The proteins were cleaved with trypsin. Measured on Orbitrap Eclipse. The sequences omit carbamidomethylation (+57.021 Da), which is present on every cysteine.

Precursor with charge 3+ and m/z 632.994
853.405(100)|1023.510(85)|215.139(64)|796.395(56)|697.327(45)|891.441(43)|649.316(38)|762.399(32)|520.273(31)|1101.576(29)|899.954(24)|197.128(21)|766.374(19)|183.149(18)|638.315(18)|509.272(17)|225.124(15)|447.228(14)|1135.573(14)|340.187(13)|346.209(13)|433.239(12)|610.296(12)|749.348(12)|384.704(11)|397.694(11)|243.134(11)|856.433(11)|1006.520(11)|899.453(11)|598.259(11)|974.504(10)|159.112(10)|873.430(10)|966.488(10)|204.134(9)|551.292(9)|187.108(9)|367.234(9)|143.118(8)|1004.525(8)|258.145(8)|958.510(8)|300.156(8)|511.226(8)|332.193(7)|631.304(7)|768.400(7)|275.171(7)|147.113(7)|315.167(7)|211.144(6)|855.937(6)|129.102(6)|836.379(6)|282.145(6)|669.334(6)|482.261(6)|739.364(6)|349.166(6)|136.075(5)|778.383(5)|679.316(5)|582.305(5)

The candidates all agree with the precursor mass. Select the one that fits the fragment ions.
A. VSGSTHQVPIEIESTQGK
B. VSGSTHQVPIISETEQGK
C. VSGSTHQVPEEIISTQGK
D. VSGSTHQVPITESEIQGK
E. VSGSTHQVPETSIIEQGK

Choice A (VSGSTHQVPIEIESTQGK).

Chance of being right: 0.99
Peaks accounted for: 129.102 y1-H2O | 147.113 y1 | 159.112 a2 | 183.149 internal-PI-CO | 187.108 b2 | 197.128 internal-VP | 204.134 y2 | 211.144 internal-PI | 315.167 y3-NH3 | 332.193 y3 | 340.187 internal-PIE | 349.166 b7²⁺ | 433.239 y4 | 447.228 b9²⁺ | 520.273 y5 | 551.292 y10²⁺ | 631.304 y6-H2O | 649.316 y6 | 669.334 a7 | 679.316 b7-H2O | 697.327 b7 | 762.399 y7 | 768.400 a8 | 778.383 b8-H2O | 796.395 b8 | 855.937 y16²⁺ | 856.433 y16²⁺ iso1 | 873.430 y8-H2O | 891.441 y8 | 899.453 y17²⁺ | 1004.525 y9 | 1101.576 y10 | 1135.573 b11
Further peaks fit a co-eluting peptide: EIGLSQEYAQK (2+, m/z 633.32): 243.134 b2 | 275.171 y2 | 300.156 b3 | 346.209 y3 | 509.272 y4 | 638.315 y5 | 766.374 y6 | 853.405 y7 | 966.488 y8 | 1023.510 y9